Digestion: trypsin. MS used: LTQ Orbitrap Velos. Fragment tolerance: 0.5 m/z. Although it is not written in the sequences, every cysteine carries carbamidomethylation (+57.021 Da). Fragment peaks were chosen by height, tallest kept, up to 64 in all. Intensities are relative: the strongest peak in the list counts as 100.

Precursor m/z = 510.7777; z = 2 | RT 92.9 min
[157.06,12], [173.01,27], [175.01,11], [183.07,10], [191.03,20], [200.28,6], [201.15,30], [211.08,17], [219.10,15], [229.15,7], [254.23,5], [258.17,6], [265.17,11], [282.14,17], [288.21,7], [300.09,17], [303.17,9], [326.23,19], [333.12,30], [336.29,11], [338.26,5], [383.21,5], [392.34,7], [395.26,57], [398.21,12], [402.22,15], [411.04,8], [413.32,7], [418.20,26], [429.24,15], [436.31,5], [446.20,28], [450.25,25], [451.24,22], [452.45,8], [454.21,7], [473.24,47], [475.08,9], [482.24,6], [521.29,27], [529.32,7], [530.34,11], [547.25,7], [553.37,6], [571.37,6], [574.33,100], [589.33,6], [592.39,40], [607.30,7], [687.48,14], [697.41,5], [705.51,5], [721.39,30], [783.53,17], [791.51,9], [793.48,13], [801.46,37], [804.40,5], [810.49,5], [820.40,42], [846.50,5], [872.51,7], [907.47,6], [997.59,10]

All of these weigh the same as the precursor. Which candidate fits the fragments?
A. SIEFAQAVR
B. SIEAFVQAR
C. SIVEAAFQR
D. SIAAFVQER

C, namely SIVEAAFQR.

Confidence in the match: confident, 99%
Interpreted peaks: {"y1-H2O": 157.06, "a2": 173.01, "y1": 175.01, "b2-H2O": 183.07, "b2": 201.15, "b3-H2O": 282.14, "b3": 300.09, "y2": 303.17, "b4": 429.24, "y3": 450.25, "b5-H2O": 482.24, "y4": 521.29, "b6-H2O": 553.37, "b6": 571.37, "y5": 592.39, "y6": 721.39, "y7": 820.40, "b8": 846.50}